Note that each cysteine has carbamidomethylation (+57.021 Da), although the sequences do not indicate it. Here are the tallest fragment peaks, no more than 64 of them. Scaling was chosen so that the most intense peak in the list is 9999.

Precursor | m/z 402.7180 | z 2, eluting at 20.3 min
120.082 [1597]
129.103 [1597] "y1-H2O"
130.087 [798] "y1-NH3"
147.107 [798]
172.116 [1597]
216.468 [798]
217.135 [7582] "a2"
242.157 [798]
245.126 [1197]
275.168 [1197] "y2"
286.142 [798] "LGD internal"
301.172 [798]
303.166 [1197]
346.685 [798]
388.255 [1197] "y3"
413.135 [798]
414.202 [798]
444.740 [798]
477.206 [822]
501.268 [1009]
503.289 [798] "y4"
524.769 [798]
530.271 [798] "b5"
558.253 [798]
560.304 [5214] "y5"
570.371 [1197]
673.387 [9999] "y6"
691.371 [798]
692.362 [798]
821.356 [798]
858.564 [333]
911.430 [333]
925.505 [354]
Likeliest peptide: MLGDIQK, almost certain, 99%
Mods: none
Formula: C34H61N9O11S
Calculated monoisotopic mass: 803.4211 Da
Mass error: +0.4 ppm
Cleavages seen: 5 of 6
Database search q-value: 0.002
Protein: RNA helicase (IF4A, A0A3Q7K751)

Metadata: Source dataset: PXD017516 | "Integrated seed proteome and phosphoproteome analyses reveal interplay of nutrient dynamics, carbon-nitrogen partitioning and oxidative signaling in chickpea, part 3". The origin of the sample is Cicer arietinum. Enzyme used for proteolysis: trypsin. Data acquired on TripleTOF 6600.